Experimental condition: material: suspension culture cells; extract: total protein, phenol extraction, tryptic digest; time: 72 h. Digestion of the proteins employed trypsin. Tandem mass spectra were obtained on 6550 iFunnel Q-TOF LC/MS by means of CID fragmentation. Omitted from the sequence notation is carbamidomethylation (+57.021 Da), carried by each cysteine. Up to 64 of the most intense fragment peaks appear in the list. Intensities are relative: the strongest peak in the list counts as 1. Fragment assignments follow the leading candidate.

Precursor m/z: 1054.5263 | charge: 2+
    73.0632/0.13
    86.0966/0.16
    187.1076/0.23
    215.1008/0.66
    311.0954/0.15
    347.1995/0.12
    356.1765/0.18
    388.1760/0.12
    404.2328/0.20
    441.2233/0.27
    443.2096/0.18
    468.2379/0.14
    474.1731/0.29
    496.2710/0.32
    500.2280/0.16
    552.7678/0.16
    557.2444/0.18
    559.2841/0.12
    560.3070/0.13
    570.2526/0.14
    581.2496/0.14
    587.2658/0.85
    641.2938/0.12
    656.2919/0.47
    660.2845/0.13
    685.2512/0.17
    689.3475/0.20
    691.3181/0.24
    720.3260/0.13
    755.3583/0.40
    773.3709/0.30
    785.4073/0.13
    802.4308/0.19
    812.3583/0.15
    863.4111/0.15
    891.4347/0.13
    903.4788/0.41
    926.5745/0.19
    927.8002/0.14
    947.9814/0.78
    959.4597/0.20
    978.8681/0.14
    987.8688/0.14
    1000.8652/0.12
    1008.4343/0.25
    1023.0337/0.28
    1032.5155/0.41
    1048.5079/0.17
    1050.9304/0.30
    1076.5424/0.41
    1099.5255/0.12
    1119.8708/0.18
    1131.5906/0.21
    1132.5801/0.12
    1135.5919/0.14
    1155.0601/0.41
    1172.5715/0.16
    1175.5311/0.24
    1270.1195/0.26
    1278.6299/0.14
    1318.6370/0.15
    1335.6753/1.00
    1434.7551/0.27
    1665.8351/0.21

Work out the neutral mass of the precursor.
A neutral mass of 2107.038 Da follows from (m/z − 1.00728) × 2.

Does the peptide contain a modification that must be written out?
None.

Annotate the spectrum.
y5 (560.3070); y6 (689.3475); y7 (802.4308); y8 (903.4788); y9 (1032.5155); y10 (1131.5906); y12 (1335.6753); y13 (1434.7551); y16 (1665.8351); b2 (215.1008); b4 (443.2096); b5 (500.2280); b6 (587.2658); b8 (773.3709); b11 (1076.5424); y7-NH3 (785.4073); y12-NH3 (1318.6370); b7-H2O (656.2919); b8-H2O (755.3583); b10-H2O (959.4597); a2 (187.1076); immonium L/I (86.0966)

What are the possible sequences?
DVLDGSSVGFVETLENDLAK
Assignment confidence: near certain

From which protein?
2,3-bisphosphoglycerate-independent phosphoglycerate mutase (L484_022764, W9SCE4, Morus notabilis), residues 171 to 190.

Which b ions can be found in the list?
b2, b4, b5, b6, b8 and b11.